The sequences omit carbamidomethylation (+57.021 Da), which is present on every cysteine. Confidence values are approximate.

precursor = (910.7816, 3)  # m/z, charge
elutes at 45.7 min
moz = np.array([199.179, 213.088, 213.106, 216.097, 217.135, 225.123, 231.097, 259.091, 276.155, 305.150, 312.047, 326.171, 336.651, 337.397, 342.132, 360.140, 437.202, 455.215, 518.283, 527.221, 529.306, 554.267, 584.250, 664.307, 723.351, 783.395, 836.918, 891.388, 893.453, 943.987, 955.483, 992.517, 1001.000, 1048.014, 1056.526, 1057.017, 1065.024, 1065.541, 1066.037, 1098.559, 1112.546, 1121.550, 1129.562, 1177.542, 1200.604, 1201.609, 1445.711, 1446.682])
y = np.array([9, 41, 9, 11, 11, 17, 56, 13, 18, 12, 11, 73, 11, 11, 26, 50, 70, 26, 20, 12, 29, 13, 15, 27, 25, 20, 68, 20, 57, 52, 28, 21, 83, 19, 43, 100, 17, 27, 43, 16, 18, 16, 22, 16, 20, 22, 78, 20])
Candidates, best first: {"Q(+0.98)LTEEQNTLNISFQQATHQLEEK": 0.70, "QLTEEQNTLNISFQQATHQLEEK via the M+1 peak": 0.25}
Source protein: Golgin subfamily A member 4 (GOLGA4, Q13439); Taxon: Homo sapiens; Neutral mass: 2729.323 Da
Annotation (top candidate): 1001.000 y17++ | 1445.711 y12 | 326.171 b3-H2O | 836.918 y14++ | 893.453 y15++ | 231.097 int. TE | 943.987 y16++ | 360.140 int. TEE | 1056.526 y18-NH3++ | 213.088 int. TE-H2O | 955.483 y8 | 1065.541 y9-H2O | 342.132 int. TEE-H2O | 455.215 b4-H2O | 723.351 y12++ | 1129.562 y19++ | 518.283 y4 | 783.395 y6 | 276.155 y2 | 1065.024 y18++ | 225.123 b2-H2O | 584.250 b5-H2O | 259.091 int. EE | 216.097 int. NT

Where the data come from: Sample: Homo sapiens. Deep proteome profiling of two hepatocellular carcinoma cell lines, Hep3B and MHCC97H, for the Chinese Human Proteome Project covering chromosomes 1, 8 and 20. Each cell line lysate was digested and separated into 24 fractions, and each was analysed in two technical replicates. Recorded for this sample: run type: fraction series; strain: MHCC97H; material: cells; health: hepatocellular carcinoma; method: Q Exactive, data-dependent LC-MS/MS; fraction: fraction 5. MS2 fragmentation method: HCD.